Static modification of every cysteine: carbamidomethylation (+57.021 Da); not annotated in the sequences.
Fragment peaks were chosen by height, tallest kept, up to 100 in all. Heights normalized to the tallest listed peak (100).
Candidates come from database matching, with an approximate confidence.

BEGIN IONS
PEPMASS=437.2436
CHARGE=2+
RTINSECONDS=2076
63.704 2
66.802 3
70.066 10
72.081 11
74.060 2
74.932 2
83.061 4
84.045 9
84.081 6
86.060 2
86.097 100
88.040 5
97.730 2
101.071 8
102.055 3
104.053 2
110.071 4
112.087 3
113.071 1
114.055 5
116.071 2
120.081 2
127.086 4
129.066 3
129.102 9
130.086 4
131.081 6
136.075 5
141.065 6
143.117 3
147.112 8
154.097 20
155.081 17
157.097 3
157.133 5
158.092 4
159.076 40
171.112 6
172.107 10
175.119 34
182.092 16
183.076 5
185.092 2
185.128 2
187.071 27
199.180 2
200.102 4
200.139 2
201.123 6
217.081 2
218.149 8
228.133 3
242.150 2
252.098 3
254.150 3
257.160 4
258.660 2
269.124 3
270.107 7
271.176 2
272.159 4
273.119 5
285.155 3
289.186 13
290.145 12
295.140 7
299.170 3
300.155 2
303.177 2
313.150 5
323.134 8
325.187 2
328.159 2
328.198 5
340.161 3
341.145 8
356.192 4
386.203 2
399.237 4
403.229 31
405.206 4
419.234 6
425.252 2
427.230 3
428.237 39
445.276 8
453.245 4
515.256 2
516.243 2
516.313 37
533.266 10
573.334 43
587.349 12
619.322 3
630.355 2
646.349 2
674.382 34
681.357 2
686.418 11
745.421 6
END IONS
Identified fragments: 175.119: y1, 290.145: y2, 403.229: y3, 516.313: y4, 258.660: y4^2, 587.349: y5, 674.382: y6, 745.421: y7, 200.102: b2, 158.092: y1-NH3, 273.119: y2-NH3, 386.203: y3-NH3, 182.092: b2-H2O, 183.076: b2-NH3, 269.124: b3-H2O, 270.107: b3-NH3, 340.161: b4-H2O, 341.145: b4-NH3, 453.245: b5-H2O, 681.357: b7-H2O, 101.071: a1, 172.107: a2, 428.237: parent-H2O^2, 131.081: int(AS-CO), 141.065: int(AS-H2O), 157.133: int(AL-CO), 159.076: int(AS), 185.128: int(AL), 254.150: int(SAL-H2O), 272.159: int(SAL), 84.045: immonium Q-NH3, 86.097: immonium L/I, 88.040: immonium D, 112.087: immonium R-NH3
Leading candidate: QASALIDR [0.99]
Modified residues: none; Molecular formula: C36H64N12O13; Calculated mass: 872.4716 Da; Matched intensity: 56%; Bonds covered: 7 of 7; Neutral mass: 872.473 Da

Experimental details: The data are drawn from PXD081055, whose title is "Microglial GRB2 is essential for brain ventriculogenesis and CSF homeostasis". Taxonomy: Mus musculus. Recorded for this sample: material: whole brain; genotype: wild type (Grb2 fl/fl control). Digestion protease: trypsin. These are HCD spectra acquired on Q Exactive Plus.